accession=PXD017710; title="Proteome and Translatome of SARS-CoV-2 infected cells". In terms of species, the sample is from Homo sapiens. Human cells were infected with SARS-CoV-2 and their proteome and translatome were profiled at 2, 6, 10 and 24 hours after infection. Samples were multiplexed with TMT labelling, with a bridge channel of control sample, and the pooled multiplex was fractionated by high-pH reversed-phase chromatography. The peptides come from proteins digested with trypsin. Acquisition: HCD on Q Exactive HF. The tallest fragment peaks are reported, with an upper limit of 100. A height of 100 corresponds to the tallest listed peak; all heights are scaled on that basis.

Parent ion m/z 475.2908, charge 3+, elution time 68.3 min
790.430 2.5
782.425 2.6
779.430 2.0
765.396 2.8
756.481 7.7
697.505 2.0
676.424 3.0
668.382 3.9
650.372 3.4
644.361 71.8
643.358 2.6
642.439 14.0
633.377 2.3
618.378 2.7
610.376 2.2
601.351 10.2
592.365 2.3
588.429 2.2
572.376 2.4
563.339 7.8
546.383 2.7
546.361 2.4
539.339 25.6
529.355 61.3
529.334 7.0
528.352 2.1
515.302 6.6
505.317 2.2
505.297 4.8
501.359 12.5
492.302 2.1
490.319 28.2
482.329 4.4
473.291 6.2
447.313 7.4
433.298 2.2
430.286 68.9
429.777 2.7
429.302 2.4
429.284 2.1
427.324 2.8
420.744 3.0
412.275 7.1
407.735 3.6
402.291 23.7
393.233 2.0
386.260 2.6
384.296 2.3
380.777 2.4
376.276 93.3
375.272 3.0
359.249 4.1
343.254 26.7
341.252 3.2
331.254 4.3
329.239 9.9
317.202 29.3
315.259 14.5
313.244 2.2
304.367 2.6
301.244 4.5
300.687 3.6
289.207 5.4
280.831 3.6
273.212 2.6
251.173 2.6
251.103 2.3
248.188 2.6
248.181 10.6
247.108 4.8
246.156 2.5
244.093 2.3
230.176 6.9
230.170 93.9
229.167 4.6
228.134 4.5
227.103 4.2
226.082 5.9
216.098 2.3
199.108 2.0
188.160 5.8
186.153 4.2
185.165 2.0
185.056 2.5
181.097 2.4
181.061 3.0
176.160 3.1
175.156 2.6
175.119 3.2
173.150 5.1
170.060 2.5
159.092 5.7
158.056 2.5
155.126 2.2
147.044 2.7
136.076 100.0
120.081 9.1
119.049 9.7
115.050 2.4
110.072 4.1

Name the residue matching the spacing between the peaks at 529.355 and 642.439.
That is a gap of 113.084, so it matches leucine or isoleucine (L/I) (residue mass 113.084).

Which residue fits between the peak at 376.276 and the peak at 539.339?
Measured gap 163.063 versus residue mass 163.063: a match to tyrosine (Y).

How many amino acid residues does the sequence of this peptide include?
Peptide length = 8 residues.

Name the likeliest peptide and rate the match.
(tmt)-SIVLNEYK(tmt)
Confidence: 99%

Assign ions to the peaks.
y1 = 376.276, y2 = 539.339, y3 = 668.382, y4 = 782.425, b1 = 317.202, b2 = 430.286, b3 = 529.355, b4 = 642.439, b5 = 756.481, y1-17 = 359.249, y3-18 = 650.372, y4-17 = 765.396, b2-18 = 412.275, a1 = 289.207, a2 = 402.291, a3 = 501.359, internal-NE-28 = 216.098, internal-NE-18 = 226.082, internal-LN = 228.134, internal-NE = 244.093, immonium Y = 136.076, intact tag = 230.170

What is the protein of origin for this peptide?
Polyribonucleotide nucleotidyltransferase 1, mitochondrial (PNPT1, Q8TCS8), residues 350 to 357.

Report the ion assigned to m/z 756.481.
Identity of m/z 756.481: b5 - the first 5 residues (SIVLN), charge 1+.